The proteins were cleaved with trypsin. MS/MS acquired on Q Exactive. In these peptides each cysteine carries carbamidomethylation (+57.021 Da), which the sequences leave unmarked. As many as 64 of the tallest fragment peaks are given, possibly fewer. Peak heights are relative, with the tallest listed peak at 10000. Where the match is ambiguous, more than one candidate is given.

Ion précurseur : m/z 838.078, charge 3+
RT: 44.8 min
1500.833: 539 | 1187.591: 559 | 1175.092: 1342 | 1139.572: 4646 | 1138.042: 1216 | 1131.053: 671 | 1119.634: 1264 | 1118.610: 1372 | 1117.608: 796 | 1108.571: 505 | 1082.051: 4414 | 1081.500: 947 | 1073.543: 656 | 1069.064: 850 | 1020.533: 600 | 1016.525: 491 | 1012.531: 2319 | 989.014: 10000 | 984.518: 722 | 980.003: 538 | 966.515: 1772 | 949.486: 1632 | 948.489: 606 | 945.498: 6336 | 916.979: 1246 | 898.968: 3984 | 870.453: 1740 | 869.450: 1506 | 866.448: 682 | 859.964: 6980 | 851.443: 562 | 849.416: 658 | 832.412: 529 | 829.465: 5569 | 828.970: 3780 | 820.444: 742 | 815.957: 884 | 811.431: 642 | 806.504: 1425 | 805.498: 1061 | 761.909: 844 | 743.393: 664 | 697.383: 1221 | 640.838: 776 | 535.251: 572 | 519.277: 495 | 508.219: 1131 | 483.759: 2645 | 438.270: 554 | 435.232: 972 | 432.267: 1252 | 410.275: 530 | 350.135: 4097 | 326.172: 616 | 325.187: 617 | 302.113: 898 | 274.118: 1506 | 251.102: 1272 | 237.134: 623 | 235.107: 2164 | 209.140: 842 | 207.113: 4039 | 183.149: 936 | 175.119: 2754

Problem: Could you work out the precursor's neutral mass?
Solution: Applying (m/z − 1.00728) × 3 yields 2511.212 Da.

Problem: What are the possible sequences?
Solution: YADWSGNPVEITAAAPPPGADTRR (confidence 99%)

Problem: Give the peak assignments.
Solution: 175.119 -> y(1) | 207.113 -> a(2) | 235.107 -> b(2) | 274.118 -> internal WS | 302.113 -> internal DW | 326.172 -> internal PVE | 350.135 -> b(3) | 432.267 -> y(3) | 435.232 -> y(8)²⁺ | 483.759 -> y(9)²⁺ | 519.277 -> y(10)²⁺ | 535.251 -> internal PPPGAD | 640.838 -> y(13)²⁺ | 697.383 -> y(14)²⁺ | 761.909 -> y(15)²⁺ | 811.431 -> y(16)²⁺ | 832.412 -> prec-NH3³⁺ | 851.443 -> y(8)-H2O | 859.964 -> y(17)²⁺ | 869.450 -> y(8) | 916.979 -> y(18)²⁺ | 945.498 -> y(19)²⁺ | 948.489 -> y(9)-H2O | 949.486 -> y(9)-NH3 | 966.515 -> y(9) | 980.003 -> y(20)-H2O²⁺ | 989.014 -> y(20)²⁺ | 1020.533 -> y(10)-NH3 | 1073.543 -> y(21)-NH3²⁺ | 1082.051 -> y(21)²⁺ | 1108.571 -> y(11) | 1131.053 -> y(22)-NH3²⁺ | 1139.572 -> y(22)²⁺ | 1175.092 -> y(23)²⁺

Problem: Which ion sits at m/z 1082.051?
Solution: The peak at m/z 1082.051 belongs to y(21)²⁺, i.e. the last 21 residues (WSGNPVEITAAAPPPGADTRR), charge 2+.

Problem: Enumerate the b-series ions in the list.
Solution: b2 and b3.